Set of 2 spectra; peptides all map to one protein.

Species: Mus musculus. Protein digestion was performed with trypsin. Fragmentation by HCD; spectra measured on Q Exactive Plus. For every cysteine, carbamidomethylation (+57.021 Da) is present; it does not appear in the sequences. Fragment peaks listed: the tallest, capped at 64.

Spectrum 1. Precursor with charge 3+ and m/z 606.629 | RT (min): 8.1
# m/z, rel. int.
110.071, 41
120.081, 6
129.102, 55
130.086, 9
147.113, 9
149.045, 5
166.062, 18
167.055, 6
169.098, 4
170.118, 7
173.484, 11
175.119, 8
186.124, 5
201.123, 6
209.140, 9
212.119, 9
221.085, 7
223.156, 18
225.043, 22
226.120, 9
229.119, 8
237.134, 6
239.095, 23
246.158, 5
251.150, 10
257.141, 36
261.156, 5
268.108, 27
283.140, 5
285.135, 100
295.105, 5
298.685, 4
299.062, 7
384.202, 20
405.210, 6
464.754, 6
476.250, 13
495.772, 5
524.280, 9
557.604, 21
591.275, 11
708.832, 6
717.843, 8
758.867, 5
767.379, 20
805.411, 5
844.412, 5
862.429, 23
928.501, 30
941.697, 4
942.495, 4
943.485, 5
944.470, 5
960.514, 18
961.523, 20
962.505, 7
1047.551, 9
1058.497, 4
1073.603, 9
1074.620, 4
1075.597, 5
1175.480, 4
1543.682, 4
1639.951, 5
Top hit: FHVEEEGKGK[hydroxyisobutyryl]DASGNK - 90%
Peak annotations: 285.14 is b2, 129.10 is y1-H2O, 110.07 is imm H, 257.14 is a2, 862.43 is y8, 557.60 is y15 3+, 767.38 is y14 2+, 384.20 is b3, 476.25 is y5, 591.28 is y6, 130.09 is y1-NH3, 209.14 is internal HV-CO, 1047.55 is y10, 147.11 is y1, 524.28 is y10 2+, 717.84 is y13 2+, 229.12 is internal VE, 405.21 is y4, 708.83 is y13-H2O 2+, 201.12 is internal VE-CO, 237.13 is internal HV, 120.08 is imm F, 495.77 is y9 2+, 758.87 is y14-NH3 2+, 186.12 is internal GK, 261.16 is y2, 844.41 is y8-H2O, 805.41 is y7

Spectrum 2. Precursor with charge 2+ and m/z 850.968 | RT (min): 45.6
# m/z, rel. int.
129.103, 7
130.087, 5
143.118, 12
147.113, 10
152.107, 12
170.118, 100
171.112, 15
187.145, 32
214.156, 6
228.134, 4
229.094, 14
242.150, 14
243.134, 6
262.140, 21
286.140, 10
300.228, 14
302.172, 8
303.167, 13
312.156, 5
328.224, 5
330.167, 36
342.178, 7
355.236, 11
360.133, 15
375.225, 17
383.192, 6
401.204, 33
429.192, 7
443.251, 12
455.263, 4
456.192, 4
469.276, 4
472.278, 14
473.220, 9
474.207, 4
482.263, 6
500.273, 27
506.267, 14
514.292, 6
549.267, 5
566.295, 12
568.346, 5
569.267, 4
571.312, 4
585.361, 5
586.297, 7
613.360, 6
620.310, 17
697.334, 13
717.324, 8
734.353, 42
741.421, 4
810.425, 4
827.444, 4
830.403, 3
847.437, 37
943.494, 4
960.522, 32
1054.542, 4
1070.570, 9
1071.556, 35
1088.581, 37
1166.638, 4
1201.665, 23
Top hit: VADK[hydroxyisobutyryl]IQLINNMLDK - 90%
Peak annotations: 734.35 is y6, 1088.58 is y9, 847.44 is y7, 330.17 is internal DK[hydroxyisobutyryl], 1071.56 is y9-NH3, 401.20 is internal ADK[hydroxyisobutyryl], 960.52 is y8, 500.27 is b4, 1201.67 is y10, 262.14 is y2, 375.23 is y3, 620.31 is y5, 360.13 is internal NNM, 171.11 is b2, 300.23 is internal K[hydroxyisobutyryl]I-CO, 229.09 is internal NN, 472.28 is a4, 506.27 is y4, 242.15 is internal IQ, 143.12 is a2, 443.25 is internal DK[hydroxyisobutyryl]I, 355.24 is internal IQL, 147.11 is y1, 286.14 is b3, 473.22 is internal INNM, 1070.57 is y9-H2O, 717.32 is y6-NH3, 302.17 is internal DK[hydroxyisobutyryl]-CO, 342.18 is internal INN, 129.10 is y1-H2O, 613.36 is b5, 514.29 is internal ADK[hydroxyisobutyryl]I, 214.16 is internal IQ-CO, 482.26 is b4-H2O, 328.22 is internal K[hydroxyisobutyryl]I, 585.36 is a5, 130.09 is y1-NH3, 455.26 is internal LINN, 474.21 is internal NMLD, 943.49 is y8-NH3, 228.13 is internal IN, 741.42 is b6, 571.31 is internal DK[hydroxyisobutyryl]IQ, 469.28 is internal QLIN, 830.40 is y7-NH3

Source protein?
Phosphoglycerate kinase 1 (Pgk1, P09411).

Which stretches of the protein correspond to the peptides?
FHVEEEGKGKDASGNK (124-139), VADKIQLINNMLDK (217-230).

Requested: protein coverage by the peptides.
The covered part amounts to 30 of 417 residues (7%).